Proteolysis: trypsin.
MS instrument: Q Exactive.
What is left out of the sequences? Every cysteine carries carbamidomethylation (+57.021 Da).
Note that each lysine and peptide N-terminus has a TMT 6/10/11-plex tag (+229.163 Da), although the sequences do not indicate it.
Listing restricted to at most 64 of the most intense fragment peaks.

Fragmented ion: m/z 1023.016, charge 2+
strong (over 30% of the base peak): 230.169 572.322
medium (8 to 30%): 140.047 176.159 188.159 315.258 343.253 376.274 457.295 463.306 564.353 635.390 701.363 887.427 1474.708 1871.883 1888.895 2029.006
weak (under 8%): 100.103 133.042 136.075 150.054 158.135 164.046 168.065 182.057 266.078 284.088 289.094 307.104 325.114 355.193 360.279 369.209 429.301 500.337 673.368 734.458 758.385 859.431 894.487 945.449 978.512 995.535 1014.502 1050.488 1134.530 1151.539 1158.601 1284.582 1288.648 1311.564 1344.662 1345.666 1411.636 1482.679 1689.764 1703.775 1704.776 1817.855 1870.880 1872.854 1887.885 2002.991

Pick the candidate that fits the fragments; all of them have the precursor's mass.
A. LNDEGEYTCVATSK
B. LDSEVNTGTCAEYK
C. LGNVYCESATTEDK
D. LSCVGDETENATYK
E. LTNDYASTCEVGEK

A
Ion matches (b and y): 18 for A, 2 for B, 2 for C, 2 for D and 3 for E.

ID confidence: 99%
Peak labels:
- y1, 376.274
- y2, 463.306
- y3, 564.353
- y4, 635.390
- y5, 734.458
- y6, 894.487
- y7, 995.535
- y8, 1158.601
- y10, 1344.662
- b1, 343.253
- b2, 457.295
- b3, 572.322
- b4, 701.363
- b5, 758.385
- b6, 887.427
- b7, 1050.488
- b8, 1151.539
- b9, 1311.564
- y7-NH3, 978.512
- a1, 315.258
- a2, 429.301
- a4, 673.368
- a6, 859.431
- prec-NH3 2+, 1014.502
- Imm-C(cam), 133.042
- Imm-Y, 136.075
- tag ion, 230.169